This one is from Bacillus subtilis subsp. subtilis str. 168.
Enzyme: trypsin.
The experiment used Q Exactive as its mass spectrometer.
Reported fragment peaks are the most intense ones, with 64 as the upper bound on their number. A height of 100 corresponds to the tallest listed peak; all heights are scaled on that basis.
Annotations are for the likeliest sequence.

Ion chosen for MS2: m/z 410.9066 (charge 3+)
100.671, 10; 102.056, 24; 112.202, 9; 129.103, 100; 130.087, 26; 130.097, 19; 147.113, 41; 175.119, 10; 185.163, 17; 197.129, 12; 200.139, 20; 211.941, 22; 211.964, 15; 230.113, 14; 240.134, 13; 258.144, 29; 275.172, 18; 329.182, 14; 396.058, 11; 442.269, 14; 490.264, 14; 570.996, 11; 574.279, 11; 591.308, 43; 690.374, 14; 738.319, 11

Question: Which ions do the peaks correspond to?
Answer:
147.113  y1 +K
275.172  y2 +Q
490.264  y4 +NT
591.308  y5 +T
690.374  y6 +V
200.139  b2 +AK
329.182  b3 +E
442.269  b4 +I
129.103  y1-18
130.087  y1-17
258.144  y2-17
574.279  y5-17
230.113  int(TQ)
102.056  immonium E

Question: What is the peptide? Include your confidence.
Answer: AKEIVVTNTQK
Confidence: 99%
Runners-up: none found

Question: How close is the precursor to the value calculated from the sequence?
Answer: The calculated value is m/z 410.9066, and the resulting error is 0.0 ppm.